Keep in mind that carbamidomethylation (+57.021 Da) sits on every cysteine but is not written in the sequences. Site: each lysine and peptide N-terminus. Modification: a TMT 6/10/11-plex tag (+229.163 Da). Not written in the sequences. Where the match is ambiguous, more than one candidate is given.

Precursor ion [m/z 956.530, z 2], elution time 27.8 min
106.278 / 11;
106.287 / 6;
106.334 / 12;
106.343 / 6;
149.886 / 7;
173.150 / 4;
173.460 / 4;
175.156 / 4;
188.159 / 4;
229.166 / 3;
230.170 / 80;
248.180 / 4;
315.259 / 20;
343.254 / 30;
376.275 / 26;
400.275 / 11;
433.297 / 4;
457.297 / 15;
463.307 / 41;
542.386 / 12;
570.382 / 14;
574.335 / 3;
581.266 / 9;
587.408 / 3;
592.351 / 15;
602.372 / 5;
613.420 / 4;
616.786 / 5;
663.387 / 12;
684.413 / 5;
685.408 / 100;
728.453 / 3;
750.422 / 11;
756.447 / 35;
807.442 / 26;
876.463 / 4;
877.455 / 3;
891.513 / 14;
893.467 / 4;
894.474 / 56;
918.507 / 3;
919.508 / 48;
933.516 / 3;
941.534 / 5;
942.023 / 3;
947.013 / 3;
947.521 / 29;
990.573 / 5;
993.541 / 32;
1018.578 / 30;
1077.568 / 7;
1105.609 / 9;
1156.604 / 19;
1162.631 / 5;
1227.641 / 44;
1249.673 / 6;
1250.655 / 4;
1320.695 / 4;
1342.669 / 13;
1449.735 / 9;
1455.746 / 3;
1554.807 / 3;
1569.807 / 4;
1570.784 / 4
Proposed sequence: LGGLDAYVSGSAESK
Certainty: 90%
Elemental formula: C78[13C]8H140N18[15N]2O28; Calculated mass: 1911.0355 Da; Intensity explained: 84%; Bond coverage: 14 of 14; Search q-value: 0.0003; Measured neutral mass: 1911.045 Da
Peak annotations: intact tag = 230.170 | a(1) = 315.259 | b(1) = 343.254 | y(1) = 376.275 | b(2) = 400.275 | b(3) = 457.297 | y(2) = 463.307 | a(4) = 542.386 | b(4) = 570.382 | y(3)-18 = 574.335 | y(3) = 592.351 | y(4) = 663.387 | b(5) = 685.408 | a(6) = 728.453 | y(5) = 750.422 | b(6) = 756.447 | y(6) = 807.442 | y(7)-18 = 876.463 | a(7) = 891.513 | y(7) = 894.474 | b(7) = 919.508 | prec-18^2 = 947.521 | y(8) = 993.541 | b(8) = 1018.578 | b(9) = 1105.609 | y(9) = 1156.604 | b(10) = 1162.631 | y(10) = 1227.641 | b(11) = 1249.673 | b(12) = 1320.695 | y(11) = 1342.669 | b(13) = 1449.735 | y(12) = 1455.746 | y(14) = 1569.807

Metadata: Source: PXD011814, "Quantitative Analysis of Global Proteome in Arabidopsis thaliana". The sample material stems from Arabidopsis thaliana. Experimental condition: material: seedling. Digested with trypsin. Spectra were acquired by HCD fragmentation; the instrument was Q Exactive.